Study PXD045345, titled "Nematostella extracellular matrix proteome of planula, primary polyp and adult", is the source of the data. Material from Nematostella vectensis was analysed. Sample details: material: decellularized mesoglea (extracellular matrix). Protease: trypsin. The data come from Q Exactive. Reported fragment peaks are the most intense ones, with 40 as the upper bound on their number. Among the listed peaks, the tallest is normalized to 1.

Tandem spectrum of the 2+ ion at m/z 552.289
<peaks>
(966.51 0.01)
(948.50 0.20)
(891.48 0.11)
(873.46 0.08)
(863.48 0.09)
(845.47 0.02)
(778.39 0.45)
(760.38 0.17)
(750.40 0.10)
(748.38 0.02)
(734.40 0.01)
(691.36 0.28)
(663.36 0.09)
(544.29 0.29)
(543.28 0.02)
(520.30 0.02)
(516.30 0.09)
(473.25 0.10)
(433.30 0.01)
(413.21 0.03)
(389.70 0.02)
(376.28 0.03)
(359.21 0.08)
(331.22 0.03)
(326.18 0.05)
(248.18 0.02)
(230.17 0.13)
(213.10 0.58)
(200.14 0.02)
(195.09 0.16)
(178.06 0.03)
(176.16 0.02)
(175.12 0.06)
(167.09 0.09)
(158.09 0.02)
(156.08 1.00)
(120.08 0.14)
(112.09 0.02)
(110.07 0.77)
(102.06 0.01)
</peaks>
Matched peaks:
ion	m/z
y1 +H	156.08
y2 +G	213.10
y3 +L	326.18
y4 +S	413.21
b1 +(tmt)-E	359.21
b2 +N	473.25
b3 +A	544.29
b4 +F	691.36
b5 +S	778.39
b6 +L	891.48
b7 +G	948.50
y2-H2O	195.09
b5-H2O	760.38
b6-H2O	873.46
a1	331.22
a3	516.30
a4	663.36
a5	750.40
a6	863.48
prec-H2O 2+	543.28
imm(E)	102.06
imm(H)	110.07
imm(F)	120.08
cleaved tag	230.17
Candidate peptides:
1. (tmt)-ENAFSLGH	99%
PTMs: a TMT 6/10/11-plex tag on the N-terminus | Chemical formula: C46[13C]4H75N12[15N]O15 | Intensity explained: 92% | Stretches of unproven order: none